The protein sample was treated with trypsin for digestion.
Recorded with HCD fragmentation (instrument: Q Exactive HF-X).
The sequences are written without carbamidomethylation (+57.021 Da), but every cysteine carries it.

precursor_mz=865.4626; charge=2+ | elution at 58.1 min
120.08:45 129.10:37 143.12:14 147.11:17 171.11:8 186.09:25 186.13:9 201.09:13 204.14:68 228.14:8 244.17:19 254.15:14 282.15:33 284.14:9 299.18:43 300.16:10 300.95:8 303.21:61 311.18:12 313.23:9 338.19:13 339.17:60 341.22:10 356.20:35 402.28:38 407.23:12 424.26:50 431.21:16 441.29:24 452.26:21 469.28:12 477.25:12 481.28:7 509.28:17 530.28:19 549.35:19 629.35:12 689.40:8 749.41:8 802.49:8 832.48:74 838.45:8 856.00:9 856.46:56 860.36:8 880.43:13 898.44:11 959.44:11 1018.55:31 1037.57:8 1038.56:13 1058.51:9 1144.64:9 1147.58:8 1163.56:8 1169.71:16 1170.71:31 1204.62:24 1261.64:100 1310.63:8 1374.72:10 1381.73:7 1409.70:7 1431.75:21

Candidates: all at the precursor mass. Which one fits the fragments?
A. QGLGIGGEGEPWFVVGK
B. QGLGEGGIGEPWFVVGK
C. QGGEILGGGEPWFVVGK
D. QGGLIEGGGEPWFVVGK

QGLGIGGEGEPWFVVGK, choice A.

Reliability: near certain
Annotation: imm. F (120.08) | y1-H2O (129.10) | int GL-CO (143.12) | y1 (147.11) | int GL (171.11) | b2 (186.09) | y2-H2O (186.13) | y2 (204.14) | int GLG (228.14) | b3-NH3 (282.15) | int PW (284.14) | b3 (299.18) | y3 (303.21) | b4-H2O (338.19) | b4-NH3 (339.17) | int GLGI (341.22) | b4 (356.20) | y4 (402.28) | int PWF (431.21) | a5 (441.29) | b5-NH3 (452.26) | b5 (469.28) | b6-NH3 (509.28) | int PWFV (530.28) | y5 (549.35) | int PWFVV (629.35) | y7 (832.48) | precursor-H2O++ (856.46) | b10-H2O (880.43) | b10 (898.44) | y9 (1018.55) | y10 (1147.58) | b12-H2O (1163.56) | y11 (1204.62) | y12 (1261.64) | b13-H2O (1310.63) | y13 (1374.72) | b14-H2O (1409.70) | y14 (1431.75)
Further peaks fit a co-eluting peptide: LSASDIDQVILVGGSTR [z=2] - y5 (477.25) | y7 (689.40) | y8 (802.49) | y11 (1144.64)